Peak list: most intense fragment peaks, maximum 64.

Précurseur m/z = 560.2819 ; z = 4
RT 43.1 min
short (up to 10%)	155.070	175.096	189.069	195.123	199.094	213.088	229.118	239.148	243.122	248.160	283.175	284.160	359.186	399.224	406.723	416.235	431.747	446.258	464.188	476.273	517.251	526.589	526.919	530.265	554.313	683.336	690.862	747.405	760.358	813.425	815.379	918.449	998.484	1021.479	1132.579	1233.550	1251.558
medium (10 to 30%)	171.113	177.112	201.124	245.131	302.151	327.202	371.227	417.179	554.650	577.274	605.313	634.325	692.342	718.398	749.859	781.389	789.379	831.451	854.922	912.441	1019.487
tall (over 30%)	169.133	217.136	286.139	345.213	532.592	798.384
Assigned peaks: 248.16 is y2; 345.21 is y3; 446.26 is y4; 781.39 is y7; 918.45 is y8; 1019.49 is y9; 1132.58 is y10; 692.34 is y13²⁺; 749.86 is y14²⁺; 798.38 is y15²⁺; 532.59 is y15³⁺; 854.92 is y16²⁺; 245.13 is b2; 302.15 is b3; 530.27 is b5; 912.44 is b9; 327.20 is y3-H2O; 683.34 is y13-H2O²⁺; 789.38 is y15-H2O²⁺; 217.14 is a2; 171.11 is int GL; 189.07 is int MG; 201.12 is int LD-CO; 213.09 is int PD; 229.12 is int LD; 286.14 is int GLD; 399.22 is int GLDL; 417.18 is int MGLD; 464.19 is int PDGGH; 577.27 is int PDGGHL
Call: IMGLDLPDGGHLTHGFMTPTK (confidence 0.98)
Monoisotopic mass: 2237.0973 Da; Error: +0.5 ppm; Explained intensity: 65%; Protein: Serine hydroxymethyltransferase (NEZAVI_LOCUS2995, A0A9P0H211); Protein positions: 152-172; Organism: Nezara viridula; Measured neutral mass: 2237.098 Da

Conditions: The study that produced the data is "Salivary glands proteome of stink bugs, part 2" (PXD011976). The sample is from Nezara viridula. The enzyme used for digestion was trypsin. Instrument: Q Exactive Plus.